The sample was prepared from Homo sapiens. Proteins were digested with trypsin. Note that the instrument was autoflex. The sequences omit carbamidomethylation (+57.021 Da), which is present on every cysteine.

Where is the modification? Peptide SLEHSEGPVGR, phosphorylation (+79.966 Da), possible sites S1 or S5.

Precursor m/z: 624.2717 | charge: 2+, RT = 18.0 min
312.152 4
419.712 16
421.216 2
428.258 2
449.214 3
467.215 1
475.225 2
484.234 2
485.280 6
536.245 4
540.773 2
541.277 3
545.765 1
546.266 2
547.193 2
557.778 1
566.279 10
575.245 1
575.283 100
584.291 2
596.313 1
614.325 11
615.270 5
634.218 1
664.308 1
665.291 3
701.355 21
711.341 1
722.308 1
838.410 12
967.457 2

Modification at S1 explains y8++ at 419.712, y7+ at 701.355 and y8+ at 838.410; modification at S5 does not. The modification resides on S1; written in full, S(ph)LEHSEGPVGR.

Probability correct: 99%
Peak identities:
ion	m/z
b3-H3PO4+	312.15
y8++	419.71
y4+	428.26
b4-H3PO4+	449.21
y9-H2O++	475.23
y9++	484.23
y5+	485.28
b5-H3PO4+	536.25
y10++	540.77
b4+	547.19
precursor-H3PO4++	575.28
y6-H2O+	596.31
y6+	614.33
precursor-H2O++	615.27
b5+	634.22
b6-H3PO4+	665.29
y7+	701.36
b7-H3PO4+	722.31
y8+	838.41
y9+	967.46